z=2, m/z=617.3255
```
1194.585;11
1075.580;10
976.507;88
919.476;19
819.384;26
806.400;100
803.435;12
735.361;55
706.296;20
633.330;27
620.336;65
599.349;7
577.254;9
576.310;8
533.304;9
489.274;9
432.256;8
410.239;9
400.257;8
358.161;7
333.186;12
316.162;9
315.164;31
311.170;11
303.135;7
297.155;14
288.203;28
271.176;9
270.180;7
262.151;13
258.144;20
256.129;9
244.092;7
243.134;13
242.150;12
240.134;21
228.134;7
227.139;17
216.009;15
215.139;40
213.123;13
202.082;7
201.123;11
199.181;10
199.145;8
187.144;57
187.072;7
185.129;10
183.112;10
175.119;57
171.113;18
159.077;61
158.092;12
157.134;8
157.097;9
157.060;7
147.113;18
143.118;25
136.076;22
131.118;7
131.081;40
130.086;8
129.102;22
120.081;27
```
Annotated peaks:
175.119,y1
262.151,y2
333.186,y3
432.256,y4
533.304,y5
620.336,y6
735.361,y7
806.400,y8
919.476,y9
976.507,y10
1075.580,y11
159.077,b2
258.144,b3
315.164,b4
158.092,y1-NH3
316.162,y3-NH3
240.134,b3-H2O
297.155,b4-H2O
410.239,b5-H2O
131.081,a2
129.102,VG-CO internal
143.118,AV-CO internal
157.097,VG internal
157.134,LA-CO internal
171.113,AV internal
183.112,TV-H2O internal
185.129,LA internal
187.072,AD internal
201.123,TV internal
228.134,AVG internal
242.150,GLA internal
270.180,VGL internal
Rank 1: SAVGLADSTVASR, secure
PTMs: none
Elemental formula: C50H88N16O20
Calculated monoisotopic mass: 1232.6361 Da
Matched intensity: 62%
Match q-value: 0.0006
From protein: NADH dehydrogenase [ubiquinone] 1 beta subcomplex subunit 7 (KXV57_002365, A0A229WLU0)
Location: 9-21
Taxon: Aspergillus fumigatus
Order taken from the database: S1-A2

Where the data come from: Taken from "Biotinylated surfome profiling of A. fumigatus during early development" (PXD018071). Biological source: Aspergillus fumigatus CEA10. Recorded for this sample: strain: CEA10; extract: SDS buffer extract. enzyme=trypsin. Instrument | Q Exactive HF.